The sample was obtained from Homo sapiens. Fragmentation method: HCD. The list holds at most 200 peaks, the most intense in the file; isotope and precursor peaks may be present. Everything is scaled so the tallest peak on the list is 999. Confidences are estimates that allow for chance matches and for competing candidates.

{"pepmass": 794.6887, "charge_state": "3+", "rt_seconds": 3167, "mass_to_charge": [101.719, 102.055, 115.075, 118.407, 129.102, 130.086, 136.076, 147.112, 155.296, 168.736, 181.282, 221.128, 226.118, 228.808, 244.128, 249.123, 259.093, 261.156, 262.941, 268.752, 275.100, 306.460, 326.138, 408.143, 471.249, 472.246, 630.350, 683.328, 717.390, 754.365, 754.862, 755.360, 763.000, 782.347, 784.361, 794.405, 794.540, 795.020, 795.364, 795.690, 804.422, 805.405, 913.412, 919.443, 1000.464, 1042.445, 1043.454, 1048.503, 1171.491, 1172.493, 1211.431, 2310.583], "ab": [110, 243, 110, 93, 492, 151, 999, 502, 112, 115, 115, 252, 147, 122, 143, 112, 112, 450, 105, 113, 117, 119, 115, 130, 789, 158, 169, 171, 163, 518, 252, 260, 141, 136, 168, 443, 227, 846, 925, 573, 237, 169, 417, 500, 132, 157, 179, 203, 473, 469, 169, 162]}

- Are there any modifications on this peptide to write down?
  None.

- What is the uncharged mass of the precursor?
  Take the m/z, subtract 1.00728, multiply what remains by 3, and you get 2381.044 Da.

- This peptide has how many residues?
  20 residues long.

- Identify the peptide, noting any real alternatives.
  RWQPDTEEEYEDSSGNVVNK
Match probability: 99%
Not ruled out: n/a

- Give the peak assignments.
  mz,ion
102.055,Imm-E
129.102,y1-H2O
130.086,y1-NH3
136.076,Imm-Y
147.112,y1
226.118,QP internal
244.128,y2-NH3
259.093,EE internal
261.156,y2
471.249,b3
630.350,y6
683.328,b5
717.390,y7
784.361,b6
804.422,y8
913.412,b7
919.443,y9
1042.445,b8
1043.454,b8 13C
1048.503,y10
1171.491,b9
1172.493,b9 13C

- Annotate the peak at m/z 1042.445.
  m/z 1042.445 is assigned as b8, that is, the first 8 residues (RWQPDTEE), charge 1+.

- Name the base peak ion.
  The identity of the m/z 136.076 peak is Imm-Y: the immonium ion of tyrosine.

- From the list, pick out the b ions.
  b3, b5, b6, b7, b8 and b9.

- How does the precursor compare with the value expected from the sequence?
  The calculated m/z comes out at 794.6875, for an error of +1.5 ppm.